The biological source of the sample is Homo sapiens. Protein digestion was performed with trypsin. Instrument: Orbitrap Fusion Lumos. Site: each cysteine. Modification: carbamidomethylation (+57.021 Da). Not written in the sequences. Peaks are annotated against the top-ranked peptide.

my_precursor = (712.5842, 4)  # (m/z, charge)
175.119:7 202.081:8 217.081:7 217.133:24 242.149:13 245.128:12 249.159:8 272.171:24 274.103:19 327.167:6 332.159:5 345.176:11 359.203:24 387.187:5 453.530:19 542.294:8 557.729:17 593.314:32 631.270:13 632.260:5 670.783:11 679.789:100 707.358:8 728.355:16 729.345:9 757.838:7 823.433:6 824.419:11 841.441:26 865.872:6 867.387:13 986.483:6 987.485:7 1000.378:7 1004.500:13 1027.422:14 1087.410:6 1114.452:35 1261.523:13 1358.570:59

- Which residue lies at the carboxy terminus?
  Arginine (R)

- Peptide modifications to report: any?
  Modifications to report: none.

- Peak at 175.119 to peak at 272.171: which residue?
  The match is proline (P): gap 97.052, residue mass 97.053.

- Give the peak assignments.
  175.119	y1
272.171	y2
359.203	y3
593.314	y5
707.358	y6
867.387	y7
1027.422	y8
1114.452	y9
557.729	y9²⁺
1261.523	y10
631.270	y10²⁺
1358.570	y11
679.789	y11²⁺
453.530	y11³⁺
757.838	y13²⁺
865.872	y15²⁺
242.149	b2
542.294	b5
728.355	b7
841.441	b8
1004.500	b9
345.176	y6-H2O²⁺
670.783	y11-H2O²⁺
823.433	b8-H2O
824.419	b8-NH3
987.485	b9-NH3
202.081	internal SN
217.081	internal TD
217.133	internal PF-CO
245.128	internal PF
274.103	internal TDG
332.159	internal PFS
387.187	internal LTDG

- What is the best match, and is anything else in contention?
  IQSNVEGLYLTDGVPFSCCNPHSPR (confidence 99%)

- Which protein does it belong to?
  Rod outer segment membrane protein 1 (ROM1, Q03395), residues 199 to 223.

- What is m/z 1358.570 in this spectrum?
  The peak at m/z 1358.570 is assigned to y11, which represents the last 11 residues (PFSCCNPHSPR), charge 1+.

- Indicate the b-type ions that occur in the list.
  b2, b5, b7, b8 and b9.

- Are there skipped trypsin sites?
  Count: 0.